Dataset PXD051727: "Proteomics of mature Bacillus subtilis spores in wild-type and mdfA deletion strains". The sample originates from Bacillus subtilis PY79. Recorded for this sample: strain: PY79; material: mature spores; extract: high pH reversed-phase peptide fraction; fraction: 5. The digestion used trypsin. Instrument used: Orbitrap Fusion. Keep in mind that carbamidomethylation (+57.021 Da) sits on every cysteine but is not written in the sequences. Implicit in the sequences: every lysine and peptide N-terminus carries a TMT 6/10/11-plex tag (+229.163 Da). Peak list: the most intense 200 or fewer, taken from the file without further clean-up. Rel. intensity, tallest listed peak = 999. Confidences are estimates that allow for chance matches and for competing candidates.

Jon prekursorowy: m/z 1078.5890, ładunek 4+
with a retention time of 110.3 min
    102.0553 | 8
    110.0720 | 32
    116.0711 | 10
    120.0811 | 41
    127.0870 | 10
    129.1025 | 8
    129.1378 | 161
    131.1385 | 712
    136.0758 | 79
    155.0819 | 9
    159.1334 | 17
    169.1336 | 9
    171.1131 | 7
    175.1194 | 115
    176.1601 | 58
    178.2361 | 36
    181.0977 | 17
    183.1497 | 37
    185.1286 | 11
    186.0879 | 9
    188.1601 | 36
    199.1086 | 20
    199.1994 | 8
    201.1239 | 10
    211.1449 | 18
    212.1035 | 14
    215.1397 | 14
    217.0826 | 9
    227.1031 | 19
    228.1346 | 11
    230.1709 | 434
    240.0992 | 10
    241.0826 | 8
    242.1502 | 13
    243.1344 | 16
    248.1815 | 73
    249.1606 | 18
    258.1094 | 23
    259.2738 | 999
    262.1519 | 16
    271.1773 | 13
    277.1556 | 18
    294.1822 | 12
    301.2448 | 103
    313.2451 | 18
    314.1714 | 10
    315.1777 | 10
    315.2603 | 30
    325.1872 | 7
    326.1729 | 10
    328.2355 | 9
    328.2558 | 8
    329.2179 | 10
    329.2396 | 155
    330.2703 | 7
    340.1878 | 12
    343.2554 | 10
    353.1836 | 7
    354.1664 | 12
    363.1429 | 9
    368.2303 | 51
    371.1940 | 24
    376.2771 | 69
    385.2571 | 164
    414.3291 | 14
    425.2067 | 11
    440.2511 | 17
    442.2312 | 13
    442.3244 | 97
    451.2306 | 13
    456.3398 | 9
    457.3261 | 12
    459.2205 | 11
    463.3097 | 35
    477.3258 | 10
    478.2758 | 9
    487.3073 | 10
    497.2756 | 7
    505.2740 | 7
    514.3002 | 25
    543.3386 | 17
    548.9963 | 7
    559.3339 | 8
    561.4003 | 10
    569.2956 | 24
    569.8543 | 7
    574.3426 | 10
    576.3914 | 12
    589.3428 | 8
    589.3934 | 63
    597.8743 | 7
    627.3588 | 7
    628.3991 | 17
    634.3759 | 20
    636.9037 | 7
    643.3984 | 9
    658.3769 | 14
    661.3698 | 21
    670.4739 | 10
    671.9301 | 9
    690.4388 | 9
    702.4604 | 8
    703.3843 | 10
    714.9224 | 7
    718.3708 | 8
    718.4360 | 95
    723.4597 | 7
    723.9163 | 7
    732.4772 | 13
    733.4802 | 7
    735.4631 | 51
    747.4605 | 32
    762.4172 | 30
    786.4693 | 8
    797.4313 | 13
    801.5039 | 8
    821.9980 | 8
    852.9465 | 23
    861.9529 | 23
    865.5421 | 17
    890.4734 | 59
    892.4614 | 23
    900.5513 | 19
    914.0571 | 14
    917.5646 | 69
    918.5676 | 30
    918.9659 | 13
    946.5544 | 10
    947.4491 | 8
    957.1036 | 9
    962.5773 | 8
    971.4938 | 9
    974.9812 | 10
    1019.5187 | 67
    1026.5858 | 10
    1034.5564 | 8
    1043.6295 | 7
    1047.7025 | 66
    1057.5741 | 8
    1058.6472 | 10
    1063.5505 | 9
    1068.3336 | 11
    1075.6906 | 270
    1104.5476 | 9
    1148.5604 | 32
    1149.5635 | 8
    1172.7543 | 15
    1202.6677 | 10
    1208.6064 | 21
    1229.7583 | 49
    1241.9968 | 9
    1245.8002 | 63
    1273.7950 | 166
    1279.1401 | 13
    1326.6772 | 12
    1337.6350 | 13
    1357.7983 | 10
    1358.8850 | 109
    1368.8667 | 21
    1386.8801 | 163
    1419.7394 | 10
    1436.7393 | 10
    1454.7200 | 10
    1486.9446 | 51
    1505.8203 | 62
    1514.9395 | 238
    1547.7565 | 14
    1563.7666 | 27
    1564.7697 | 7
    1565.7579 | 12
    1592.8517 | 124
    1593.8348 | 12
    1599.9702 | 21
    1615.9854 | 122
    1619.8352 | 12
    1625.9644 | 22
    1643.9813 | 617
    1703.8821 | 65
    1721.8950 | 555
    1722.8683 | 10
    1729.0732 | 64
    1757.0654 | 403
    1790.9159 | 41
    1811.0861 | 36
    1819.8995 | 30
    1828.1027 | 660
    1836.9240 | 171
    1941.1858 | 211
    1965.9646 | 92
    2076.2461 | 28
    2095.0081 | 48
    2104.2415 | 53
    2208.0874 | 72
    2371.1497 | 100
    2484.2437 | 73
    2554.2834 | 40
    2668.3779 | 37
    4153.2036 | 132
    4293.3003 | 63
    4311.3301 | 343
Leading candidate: VLFEKPTIQELALYLEEN(deam)ESKEEQTFEPIR, 0.99
Modifications: deamidation on N18; Elemental formula: C188[13C]12H315N40[15N]3O61; Theoretical neutral mass: 4310.3182 Da; Intensity explained: 74%; Backbone bonds with an ion: 28 of 29; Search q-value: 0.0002; Source protein: Surfactin synthase subunit 2 (srfAB, Q04747); Position in protein: 1021-1050
Peak assignments:
102.0553,Imm-E
120.0811,Imm-F
129.1378,reporter
131.1385,reporter
136.0758,Imm-Y
171.1131,int. PT-CO
175.1194,y1
181.0977,int. PT-H2O
183.1497,int. PI-CO
185.1286,int. LA
199.1086,int. PT
211.1449,int. PI
215.1397,int. TI
217.0826,int. ES
227.1031,int. EP
230.1709,cleaved tag
240.0992,int. QE-H2O
242.1502,int. IQ
243.1344,int. EL
249.1606,int. LY-CO
258.1094,int. QE
271.1773,y2-NH3
277.1556,int. LY
301.2448,a1
314.1714,int. ELA
329.2396,b1
340.1878,int. EPI
353.1836,int. IQE-H2O
368.2303,y3-NH3
371.1940,int. IQE
385.2571,y3
414.3291,a2
440.2511,int. PTIQ
442.2312,int. QELA
442.3244,b2
487.3073,int. EK
497.2756,y4-NH3
514.3002,y4
561.4003,a3
569.2956,int. PTIQE
574.3426,int. ESK
589.3934,b3
628.3991,b7-H2O++
634.3759,int. FEK
661.3698,y5
690.4388,a4
703.3843,int. ESKE
718.4360,b4
747.4605,int. LFEK
762.4172,y6
890.4734,y7
918.9659,y13++
962.5773,b13-NH3++
974.9812,y14-NH3++
1019.5187,y8
1043.6295,b14-H2O++
1047.7025,a5
1075.6906,b5
1104.5476,y16++
1148.5604,y9
1149.5635,y9 isotope
1172.7543,b6
1245.8002,a7
1273.7950,b7
1358.8850,a8
1368.8667,b8-H2O
1386.8801,b8
1454.7200,y22-NH3++
1486.9446,a9
1505.8203,y10
1514.9395,b9
1592.8517,y11
1615.9854,a10
1625.9644,b10-H2O
1643.9813,b10
1703.8821,y12-H2O
1721.8950,y12
1729.0732,a11
1757.0654,b11
1811.0861,b12-NH3
1819.8995,y13-NH3
1828.1027,b12
1836.9240,y13
1941.1858,b13
1965.9646,y14
2076.2461,a14
2095.0081,y15
2104.2415,b14
2208.0874,y16
2371.1497,y17
2484.2437,y18
2668.3779,y20
4311.3301,parent